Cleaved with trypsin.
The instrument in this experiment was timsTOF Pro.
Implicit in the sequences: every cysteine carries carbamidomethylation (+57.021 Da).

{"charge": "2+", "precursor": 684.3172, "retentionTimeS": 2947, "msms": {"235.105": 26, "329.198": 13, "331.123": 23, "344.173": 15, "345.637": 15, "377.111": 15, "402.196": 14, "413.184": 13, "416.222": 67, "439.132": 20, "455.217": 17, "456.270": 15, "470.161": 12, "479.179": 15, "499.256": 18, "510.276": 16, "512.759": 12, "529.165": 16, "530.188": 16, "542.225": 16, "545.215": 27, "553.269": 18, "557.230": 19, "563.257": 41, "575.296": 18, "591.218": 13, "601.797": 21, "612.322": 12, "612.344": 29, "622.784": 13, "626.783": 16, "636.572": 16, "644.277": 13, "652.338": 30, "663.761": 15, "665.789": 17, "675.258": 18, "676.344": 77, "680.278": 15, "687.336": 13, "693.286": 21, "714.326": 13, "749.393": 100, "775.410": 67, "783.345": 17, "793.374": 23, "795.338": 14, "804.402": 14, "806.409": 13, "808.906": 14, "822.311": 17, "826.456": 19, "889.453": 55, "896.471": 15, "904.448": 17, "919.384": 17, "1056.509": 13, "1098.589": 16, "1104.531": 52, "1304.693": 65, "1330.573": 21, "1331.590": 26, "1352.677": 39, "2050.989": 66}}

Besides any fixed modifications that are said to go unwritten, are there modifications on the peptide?
Yes, it bears oxidation on M8.

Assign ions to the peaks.
329.198 [y3]; 416.222 [y4]; 563.257 [y5]; 676.344 [y6]; 775.410 [y7]; 889.453 [y8]; 553.269 [y10++]; 479.179 [b4]; 612.344 [y6-CH4SO]; 675.258 [b6-NH3]; 235.105 [a2]; 331.123 [int(SEN)]

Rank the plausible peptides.
DFSENVLM[Oxidation]SPGR, 99%

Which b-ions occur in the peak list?
b4.